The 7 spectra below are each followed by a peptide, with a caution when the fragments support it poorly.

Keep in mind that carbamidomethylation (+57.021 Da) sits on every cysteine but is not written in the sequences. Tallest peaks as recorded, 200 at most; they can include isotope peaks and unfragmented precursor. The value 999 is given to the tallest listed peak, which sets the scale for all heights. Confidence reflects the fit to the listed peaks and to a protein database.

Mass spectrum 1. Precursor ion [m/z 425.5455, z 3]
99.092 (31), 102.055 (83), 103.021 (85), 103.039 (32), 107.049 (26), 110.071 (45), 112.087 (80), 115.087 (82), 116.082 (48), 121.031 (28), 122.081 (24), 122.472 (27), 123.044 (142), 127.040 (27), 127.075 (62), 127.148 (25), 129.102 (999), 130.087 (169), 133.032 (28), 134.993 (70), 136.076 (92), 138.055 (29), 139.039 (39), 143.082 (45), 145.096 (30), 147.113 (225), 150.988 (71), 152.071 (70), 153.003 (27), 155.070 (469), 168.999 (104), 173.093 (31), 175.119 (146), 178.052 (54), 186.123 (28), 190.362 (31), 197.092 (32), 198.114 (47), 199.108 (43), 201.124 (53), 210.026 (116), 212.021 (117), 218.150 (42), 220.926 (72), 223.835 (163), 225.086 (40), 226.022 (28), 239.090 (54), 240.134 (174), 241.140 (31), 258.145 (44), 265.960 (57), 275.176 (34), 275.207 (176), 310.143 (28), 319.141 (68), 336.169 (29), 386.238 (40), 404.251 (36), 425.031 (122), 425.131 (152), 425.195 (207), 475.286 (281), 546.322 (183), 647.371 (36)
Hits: not identified

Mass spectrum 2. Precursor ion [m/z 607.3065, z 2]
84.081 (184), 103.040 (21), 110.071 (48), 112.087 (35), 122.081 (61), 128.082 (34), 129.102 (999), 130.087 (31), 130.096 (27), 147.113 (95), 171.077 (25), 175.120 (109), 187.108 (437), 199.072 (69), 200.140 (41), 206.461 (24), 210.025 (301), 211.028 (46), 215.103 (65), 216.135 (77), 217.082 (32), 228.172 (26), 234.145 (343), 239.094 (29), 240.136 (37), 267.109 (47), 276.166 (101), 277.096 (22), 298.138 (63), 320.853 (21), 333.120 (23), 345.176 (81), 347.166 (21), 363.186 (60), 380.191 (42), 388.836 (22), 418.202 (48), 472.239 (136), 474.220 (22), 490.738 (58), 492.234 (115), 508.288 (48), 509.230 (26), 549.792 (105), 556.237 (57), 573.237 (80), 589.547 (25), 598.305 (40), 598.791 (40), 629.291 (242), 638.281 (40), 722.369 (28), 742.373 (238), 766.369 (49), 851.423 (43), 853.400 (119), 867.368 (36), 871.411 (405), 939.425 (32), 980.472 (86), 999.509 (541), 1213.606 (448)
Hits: {"DVKEIHEESK": 0.99}
Identified fragments:
mz,ion
147.113,y1
234.145,y2
363.186,y3
492.234,y4
629.291,y5
742.373,y6
871.411,y7
999.509,y8
549.792,y9(2+)
215.103,b2
472.239,b4
851.423,b7
980.472,b8
490.738,b8(2+)
129.102,y1-18
130.087,y1-17
216.135,y2-18
345.176,y3-18
474.220,y4-18
853.400,y7-18
187.108,a2
598.305,prec-18(2+)
598.791,prec-17(2+)
1213.606,prec
199.072,internal ES-18
217.082,internal ES
228.172,internal VK
267.109,internal HE
380.191,internal EIH
508.288,internal KEIH
84.081,K-17 immonium
110.071,H immonium

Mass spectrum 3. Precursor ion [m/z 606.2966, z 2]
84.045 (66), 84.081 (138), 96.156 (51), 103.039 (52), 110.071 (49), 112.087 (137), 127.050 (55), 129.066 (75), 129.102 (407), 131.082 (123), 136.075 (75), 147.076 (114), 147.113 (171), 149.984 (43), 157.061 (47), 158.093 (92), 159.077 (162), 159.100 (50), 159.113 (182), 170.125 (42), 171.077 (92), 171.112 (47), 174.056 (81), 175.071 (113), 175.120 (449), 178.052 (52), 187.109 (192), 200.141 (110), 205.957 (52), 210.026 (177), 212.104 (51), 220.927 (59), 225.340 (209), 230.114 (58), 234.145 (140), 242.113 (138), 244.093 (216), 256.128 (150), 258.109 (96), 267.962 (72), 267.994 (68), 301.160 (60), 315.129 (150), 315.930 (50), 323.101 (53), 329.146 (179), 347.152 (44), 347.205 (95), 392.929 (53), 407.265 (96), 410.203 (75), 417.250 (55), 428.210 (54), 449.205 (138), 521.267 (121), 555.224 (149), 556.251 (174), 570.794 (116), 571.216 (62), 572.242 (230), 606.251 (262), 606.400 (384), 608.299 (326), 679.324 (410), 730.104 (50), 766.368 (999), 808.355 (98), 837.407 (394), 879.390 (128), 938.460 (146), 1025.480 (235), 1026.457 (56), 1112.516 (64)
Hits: {"VSSTASASSATSR": 0.99}
Identified fragments:
mz,ion
175.120,y1
521.267,y5
608.299,y6
679.324,y7
766.368,y8
837.407,y9
938.460,y10
1025.480,y11
1112.516,y12
187.109,b2
158.093,y1-17
410.203,y9-18(2+)
256.128,b3-18
428.210,b5-18
159.113,a2
131.082,internal AS-28
147.076,internal SS-28
157.061,internal SS-18
159.077,internal AS
175.071,internal SS
212.104,internal ASA-18
230.114,internal ASA
112.087,R-17 immonium

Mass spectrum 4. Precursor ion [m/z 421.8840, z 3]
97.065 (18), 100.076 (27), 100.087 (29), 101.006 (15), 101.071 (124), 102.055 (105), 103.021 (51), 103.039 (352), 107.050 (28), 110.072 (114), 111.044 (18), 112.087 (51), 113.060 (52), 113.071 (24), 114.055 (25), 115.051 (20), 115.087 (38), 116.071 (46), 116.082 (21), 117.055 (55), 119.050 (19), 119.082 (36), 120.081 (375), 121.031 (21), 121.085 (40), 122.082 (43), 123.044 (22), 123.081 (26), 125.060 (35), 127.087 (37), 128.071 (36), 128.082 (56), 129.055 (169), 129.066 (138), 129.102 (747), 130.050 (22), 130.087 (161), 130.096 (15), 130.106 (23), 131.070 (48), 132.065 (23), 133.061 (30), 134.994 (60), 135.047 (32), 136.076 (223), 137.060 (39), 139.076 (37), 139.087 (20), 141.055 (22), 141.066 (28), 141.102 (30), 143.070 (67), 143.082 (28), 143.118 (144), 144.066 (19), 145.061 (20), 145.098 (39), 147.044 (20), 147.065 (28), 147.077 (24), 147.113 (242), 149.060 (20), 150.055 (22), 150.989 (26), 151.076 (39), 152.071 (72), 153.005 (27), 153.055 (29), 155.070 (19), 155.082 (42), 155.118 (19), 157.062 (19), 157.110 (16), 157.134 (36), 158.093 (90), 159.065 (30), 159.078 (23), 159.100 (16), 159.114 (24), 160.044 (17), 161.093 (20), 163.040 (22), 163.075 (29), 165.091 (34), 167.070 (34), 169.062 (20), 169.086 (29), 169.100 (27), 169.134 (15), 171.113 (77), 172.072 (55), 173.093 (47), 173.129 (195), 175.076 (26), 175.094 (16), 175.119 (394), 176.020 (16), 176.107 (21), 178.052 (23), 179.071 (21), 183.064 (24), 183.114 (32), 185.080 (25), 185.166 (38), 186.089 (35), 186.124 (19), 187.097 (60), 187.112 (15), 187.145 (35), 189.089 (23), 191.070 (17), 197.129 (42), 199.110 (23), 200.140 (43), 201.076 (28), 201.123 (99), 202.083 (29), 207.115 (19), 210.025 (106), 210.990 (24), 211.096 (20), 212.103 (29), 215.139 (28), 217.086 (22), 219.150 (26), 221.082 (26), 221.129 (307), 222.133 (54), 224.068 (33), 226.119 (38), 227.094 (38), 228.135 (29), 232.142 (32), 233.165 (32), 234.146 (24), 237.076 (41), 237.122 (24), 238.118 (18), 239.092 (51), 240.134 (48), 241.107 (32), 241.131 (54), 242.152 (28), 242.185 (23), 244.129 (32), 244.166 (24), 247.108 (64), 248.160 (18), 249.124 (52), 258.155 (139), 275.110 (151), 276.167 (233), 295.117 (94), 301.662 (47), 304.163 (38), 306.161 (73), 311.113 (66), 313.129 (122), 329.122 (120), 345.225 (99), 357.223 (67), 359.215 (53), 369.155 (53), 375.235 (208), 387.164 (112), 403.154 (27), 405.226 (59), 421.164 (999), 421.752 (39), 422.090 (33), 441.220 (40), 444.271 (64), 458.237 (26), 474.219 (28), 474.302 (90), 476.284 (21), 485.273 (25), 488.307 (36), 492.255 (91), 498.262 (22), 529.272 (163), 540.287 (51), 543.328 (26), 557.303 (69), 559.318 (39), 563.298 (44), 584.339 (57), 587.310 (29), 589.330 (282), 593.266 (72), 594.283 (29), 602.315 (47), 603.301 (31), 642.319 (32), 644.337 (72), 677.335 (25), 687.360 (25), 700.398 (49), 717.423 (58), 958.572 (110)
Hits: {"TKEDINASVMR": 0.90}
Identified fragments:
mz,ion
175.119,y1
306.161,y2
405.226,y3
492.255,y4
563.298,y5
677.335,y6
474.219,b4
587.310,b5
157.110,y1-18
158.093,y1-17
238.118,y4-17(2+)
102.055,E immonium
112.087,R-17 immonium

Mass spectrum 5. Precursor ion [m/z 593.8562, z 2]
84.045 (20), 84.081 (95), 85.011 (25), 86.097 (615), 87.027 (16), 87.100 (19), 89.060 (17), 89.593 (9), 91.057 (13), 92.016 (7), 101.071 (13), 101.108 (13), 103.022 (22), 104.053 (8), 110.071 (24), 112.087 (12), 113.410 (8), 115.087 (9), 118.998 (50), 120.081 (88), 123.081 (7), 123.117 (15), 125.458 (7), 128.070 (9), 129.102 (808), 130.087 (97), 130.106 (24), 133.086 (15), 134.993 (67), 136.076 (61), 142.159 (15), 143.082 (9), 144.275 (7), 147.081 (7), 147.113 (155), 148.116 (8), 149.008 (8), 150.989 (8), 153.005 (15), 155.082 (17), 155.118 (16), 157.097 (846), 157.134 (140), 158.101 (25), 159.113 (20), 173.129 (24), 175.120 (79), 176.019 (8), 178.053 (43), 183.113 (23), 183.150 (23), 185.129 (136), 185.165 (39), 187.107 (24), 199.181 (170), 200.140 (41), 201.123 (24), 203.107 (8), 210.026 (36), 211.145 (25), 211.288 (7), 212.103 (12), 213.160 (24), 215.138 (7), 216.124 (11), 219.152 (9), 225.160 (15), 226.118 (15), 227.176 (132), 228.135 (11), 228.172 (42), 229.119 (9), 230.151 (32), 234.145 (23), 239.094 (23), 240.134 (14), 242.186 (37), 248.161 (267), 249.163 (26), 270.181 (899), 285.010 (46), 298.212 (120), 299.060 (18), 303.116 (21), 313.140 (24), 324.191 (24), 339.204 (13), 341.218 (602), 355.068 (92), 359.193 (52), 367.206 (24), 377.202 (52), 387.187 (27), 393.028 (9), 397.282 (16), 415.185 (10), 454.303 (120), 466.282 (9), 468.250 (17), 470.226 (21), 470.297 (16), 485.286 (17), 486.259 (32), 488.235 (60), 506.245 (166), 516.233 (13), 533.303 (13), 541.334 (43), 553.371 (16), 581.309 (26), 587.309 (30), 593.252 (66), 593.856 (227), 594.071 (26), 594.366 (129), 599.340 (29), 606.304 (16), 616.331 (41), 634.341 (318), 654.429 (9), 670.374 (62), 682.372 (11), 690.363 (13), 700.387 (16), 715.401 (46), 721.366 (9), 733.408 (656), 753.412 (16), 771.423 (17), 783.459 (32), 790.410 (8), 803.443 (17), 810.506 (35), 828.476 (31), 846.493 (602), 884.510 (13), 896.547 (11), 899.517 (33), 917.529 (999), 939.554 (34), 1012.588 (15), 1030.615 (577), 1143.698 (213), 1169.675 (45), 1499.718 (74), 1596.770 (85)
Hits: {"LVQLVTEEKK": 0.99}
Identified fragments:
mz,ion
147.113,y1
634.341,y5
733.408,y6
367.206,y6(2+)
846.493,y7
213.160,b2
341.218,b3
454.303,b4
553.371,b5
783.459,b7
129.102,y1-18
130.087,y1-17
616.331,y5-18
715.401,y6-18
828.476,y7-18
324.191,b3-17
185.165,a2
593.856,prec(2+)
387.187,internal EEK
488.235,internal TEEK
84.045,E-18 immonium
84.081,K-17 immonium
86.097,L/I immonium
101.071,Q immonium
101.108,K immonium
87.100,L/I immonium iso1
130.106,y1-18 iso1
148.116,y1 iso1

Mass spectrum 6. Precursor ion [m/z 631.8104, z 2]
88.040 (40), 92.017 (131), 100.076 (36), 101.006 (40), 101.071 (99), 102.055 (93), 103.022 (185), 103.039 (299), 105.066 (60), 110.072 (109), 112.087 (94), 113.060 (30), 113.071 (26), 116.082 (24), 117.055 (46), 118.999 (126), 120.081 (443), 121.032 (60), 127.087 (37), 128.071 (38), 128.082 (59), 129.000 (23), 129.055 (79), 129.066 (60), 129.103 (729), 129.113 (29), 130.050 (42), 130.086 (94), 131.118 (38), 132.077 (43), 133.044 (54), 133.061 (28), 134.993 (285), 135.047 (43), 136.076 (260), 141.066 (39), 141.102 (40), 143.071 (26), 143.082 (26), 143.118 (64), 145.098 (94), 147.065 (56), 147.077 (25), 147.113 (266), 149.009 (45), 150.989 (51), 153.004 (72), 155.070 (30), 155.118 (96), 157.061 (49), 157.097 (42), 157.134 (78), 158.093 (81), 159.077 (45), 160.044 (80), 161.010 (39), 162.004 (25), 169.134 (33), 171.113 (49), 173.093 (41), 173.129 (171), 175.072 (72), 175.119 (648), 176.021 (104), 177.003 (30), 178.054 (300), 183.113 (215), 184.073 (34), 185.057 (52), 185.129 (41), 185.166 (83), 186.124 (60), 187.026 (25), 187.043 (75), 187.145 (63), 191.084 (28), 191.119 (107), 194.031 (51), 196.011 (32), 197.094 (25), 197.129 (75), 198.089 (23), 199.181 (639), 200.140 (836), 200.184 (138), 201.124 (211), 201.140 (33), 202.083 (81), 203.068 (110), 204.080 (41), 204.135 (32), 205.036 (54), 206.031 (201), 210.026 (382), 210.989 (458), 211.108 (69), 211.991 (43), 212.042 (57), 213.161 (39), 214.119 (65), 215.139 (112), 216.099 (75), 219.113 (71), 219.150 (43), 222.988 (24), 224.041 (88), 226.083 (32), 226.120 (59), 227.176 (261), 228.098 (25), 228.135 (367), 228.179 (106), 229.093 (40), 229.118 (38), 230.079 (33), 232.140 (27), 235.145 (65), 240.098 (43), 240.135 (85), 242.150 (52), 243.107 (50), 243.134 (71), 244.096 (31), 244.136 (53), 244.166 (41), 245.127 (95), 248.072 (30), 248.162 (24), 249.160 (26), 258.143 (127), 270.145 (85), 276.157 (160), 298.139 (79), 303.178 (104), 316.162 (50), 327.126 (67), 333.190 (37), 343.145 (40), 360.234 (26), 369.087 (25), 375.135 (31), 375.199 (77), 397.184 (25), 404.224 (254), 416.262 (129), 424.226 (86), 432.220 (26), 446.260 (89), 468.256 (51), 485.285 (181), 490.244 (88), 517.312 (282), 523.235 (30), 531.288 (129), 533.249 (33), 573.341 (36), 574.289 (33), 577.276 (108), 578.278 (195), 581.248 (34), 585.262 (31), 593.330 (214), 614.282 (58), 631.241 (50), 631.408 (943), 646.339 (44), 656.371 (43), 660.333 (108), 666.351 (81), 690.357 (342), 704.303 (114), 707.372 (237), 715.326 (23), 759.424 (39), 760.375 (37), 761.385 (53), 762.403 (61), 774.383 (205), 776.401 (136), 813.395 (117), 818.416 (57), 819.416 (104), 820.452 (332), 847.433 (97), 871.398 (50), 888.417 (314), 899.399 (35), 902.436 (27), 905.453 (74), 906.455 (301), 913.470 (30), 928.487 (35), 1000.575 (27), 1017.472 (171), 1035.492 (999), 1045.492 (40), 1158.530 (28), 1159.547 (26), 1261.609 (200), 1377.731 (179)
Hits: {"NLFNNEDIQR": 0.99}
Identified fragments:
mz,ion
175.119,y1
303.178,y2
416.262,y3
531.288,y4
660.333,y5
774.383,y6
888.417,y7
1035.492,y8
228.135,b2
375.199,b3
158.093,y1-17
871.398,y7-17
1017.472,y8-18
211.108,b2-17
200.140,a2
88.040,D immonium
101.071,Q immonium
102.055,E immonium
112.087,R-17 immonium
120.081,F immonium
129.113,R immonium

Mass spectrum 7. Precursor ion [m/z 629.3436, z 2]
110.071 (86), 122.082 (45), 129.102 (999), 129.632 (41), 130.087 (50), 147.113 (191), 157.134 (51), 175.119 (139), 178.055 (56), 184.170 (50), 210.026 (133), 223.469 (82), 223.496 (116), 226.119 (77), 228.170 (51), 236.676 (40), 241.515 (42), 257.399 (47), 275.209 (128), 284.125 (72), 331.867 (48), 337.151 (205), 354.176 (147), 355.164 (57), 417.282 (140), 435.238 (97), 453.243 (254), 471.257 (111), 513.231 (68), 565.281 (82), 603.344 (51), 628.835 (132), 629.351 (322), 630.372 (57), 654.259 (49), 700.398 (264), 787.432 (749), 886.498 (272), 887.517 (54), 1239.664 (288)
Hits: {"ENKVSPADAAKK": 0.99}
Identified fragments:
mz,ion
147.113,y1
275.209,y2
417.282,y4
603.344,y6
700.398,y7
787.432,y8
886.498,y9
471.257,b4
129.102,y1-18
130.087,y1-17
435.238,y9-17(2+)
354.176,b3-18
355.164,b3-17
453.243,b4-18
228.170,internal KV
284.125,internal PAD

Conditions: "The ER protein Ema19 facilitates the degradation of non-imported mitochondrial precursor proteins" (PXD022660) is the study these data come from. Species listed for the study: Chlamydomonas reinhardtii and Saccharomyces cerevisiae. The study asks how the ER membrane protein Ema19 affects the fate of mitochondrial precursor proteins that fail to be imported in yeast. Proteolysis was carried out with trypsin. Analysis was carried out on Q Exactive HF. Peaks come from MaxQuant's processed lists, in which most multiply charged fragments are given as 1+.